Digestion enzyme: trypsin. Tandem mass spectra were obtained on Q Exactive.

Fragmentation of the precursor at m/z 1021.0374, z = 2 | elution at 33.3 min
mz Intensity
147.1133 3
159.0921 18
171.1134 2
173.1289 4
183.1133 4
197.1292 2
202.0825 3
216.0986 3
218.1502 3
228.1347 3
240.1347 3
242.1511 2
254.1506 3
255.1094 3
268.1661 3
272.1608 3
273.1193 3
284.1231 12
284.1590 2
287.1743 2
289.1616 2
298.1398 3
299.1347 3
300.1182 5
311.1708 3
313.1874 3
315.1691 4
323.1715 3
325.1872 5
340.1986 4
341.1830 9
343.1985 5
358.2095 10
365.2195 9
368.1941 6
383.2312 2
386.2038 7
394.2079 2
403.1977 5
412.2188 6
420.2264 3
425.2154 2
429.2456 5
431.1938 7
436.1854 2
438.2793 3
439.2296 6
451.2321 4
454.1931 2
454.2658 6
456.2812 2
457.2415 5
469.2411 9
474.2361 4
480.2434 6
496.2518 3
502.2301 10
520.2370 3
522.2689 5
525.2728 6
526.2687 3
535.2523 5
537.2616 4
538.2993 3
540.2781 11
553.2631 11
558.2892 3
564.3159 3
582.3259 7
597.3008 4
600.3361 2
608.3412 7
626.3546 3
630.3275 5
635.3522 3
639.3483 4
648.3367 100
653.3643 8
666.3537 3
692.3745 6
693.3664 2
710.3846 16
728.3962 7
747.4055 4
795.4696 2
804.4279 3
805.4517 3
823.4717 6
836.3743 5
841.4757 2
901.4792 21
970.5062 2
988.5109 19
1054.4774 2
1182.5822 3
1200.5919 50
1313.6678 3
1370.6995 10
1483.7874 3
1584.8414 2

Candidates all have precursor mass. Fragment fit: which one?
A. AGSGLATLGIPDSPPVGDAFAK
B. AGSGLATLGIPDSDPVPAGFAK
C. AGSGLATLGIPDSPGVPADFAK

Select C (AGSGLATLGIPDSPGVPADFAK).

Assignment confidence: almost certain
Peak identities:
147.1133: y1
171.1134: int GL
197.1292: int VP
202.0825: int GSG
216.0986: b3
218.1502: y2
242.1511: int GLA
254.1506: int PGV
255.1094: b4-H2O
268.1661: int GIP
272.1608: int TLG
273.1193: b4
284.1231: int PAD
300.1182: int PDS
315.1691: int GSGL
325.1872: int GVPA
341.1830: int SPGV
343.1985: int GLAT
358.2095: a5
365.2195: y3
368.1941: b5-H2O
386.2038: b5
429.2456: a6
431.1938: int PADF
439.2296: b6-H2O
454.1931: int PDSPG
457.2415: b6
480.2434: y4
502.2301: int PADFA
540.2781: b7-H2O
553.2631: int PDSPGV
558.2892: b7
630.3275: y6-H2O
648.3367: y6
653.3643: b8-H2O
710.3846: b9-H2O
728.3962: b9
747.4055: y7
804.4279: y8
823.4717: b10-H2O
841.4757: b10
901.4792: y9
970.5062: y10-H2O
988.5109: y10
1182.5822: y12-H2O
1200.5919: y12
1313.6678: y13
1370.6995: y14
1483.7874: y15
1584.8414: y16